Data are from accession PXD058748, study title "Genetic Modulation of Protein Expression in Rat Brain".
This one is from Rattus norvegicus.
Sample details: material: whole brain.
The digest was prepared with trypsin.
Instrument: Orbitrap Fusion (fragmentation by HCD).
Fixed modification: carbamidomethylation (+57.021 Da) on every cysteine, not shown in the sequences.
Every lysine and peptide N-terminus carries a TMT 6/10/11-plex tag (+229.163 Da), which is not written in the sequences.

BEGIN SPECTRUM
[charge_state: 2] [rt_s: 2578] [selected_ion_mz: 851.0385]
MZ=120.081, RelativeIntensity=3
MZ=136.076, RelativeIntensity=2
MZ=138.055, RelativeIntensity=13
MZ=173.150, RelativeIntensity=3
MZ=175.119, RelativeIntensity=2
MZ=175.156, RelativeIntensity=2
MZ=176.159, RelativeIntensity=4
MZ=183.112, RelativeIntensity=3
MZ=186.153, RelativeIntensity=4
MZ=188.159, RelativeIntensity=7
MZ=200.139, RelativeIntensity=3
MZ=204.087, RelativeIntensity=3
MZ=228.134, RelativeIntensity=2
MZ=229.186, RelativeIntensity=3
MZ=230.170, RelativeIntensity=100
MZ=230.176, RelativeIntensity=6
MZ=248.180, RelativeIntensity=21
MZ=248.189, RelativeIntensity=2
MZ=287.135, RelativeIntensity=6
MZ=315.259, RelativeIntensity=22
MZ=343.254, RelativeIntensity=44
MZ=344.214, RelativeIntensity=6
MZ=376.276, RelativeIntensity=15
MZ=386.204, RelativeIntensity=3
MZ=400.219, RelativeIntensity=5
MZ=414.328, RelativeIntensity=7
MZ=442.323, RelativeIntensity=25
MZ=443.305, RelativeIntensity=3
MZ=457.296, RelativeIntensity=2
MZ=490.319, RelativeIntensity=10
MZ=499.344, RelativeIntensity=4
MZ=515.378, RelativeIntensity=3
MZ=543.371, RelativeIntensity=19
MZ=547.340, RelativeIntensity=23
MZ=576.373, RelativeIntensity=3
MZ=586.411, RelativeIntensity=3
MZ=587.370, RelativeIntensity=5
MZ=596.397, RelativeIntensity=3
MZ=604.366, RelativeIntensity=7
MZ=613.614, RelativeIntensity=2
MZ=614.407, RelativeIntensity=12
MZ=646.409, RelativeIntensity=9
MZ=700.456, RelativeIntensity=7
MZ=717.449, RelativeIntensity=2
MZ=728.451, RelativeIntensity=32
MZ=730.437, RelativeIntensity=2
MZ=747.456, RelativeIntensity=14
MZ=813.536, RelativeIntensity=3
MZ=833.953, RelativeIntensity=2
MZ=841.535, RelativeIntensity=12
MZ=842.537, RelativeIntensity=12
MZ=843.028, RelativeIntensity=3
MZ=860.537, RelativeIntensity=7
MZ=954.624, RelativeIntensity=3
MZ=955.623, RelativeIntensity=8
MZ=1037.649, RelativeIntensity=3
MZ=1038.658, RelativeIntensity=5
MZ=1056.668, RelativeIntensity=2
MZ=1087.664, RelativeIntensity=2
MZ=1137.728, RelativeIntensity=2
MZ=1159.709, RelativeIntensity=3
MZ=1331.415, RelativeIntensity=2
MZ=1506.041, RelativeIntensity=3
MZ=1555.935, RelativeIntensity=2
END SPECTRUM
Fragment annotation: tag ion (230.170), b1 (343.254), b5 (728.451), b2 (442.323), y3 (547.340), a1 (315.259), b3 (543.371), y1 (376.276), y5 (747.456), b4 (614.407), b6 iso1 (842.537), b6 (841.535), y2 (490.319), y4 (646.409), y7-H2O (955.623), a2 (414.328), a5 (700.456), y6 (860.537), internal-TAN (287.135), internal-TANI (400.219), internal-NI-CO (200.139), a4 (586.411), a3 (515.378), b8-H2O (1037.649), b7 (954.624), a6 (813.536), internal-VTAN (386.204), b4-H2O (596.397), y8 (1087.664), internal-NI (228.134), y5-NH3 (730.437)
Interpretation: LVTANIITVGNK
Posterior probability: 0.99
Molecular formula: C71[13C]8H139N17[15N]2O21; Precursor mass error: +1.3 ppm; Explained intensity: 75%; Bond coverage: 11 of 11; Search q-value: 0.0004; Protein: Arsenite methyltransferase (As3mt, Q8VHT6); Protein's organism: Rattus norvegicus; Precursor neutral mass: 1700.062 Da; Residues whose order the peaks leave open: none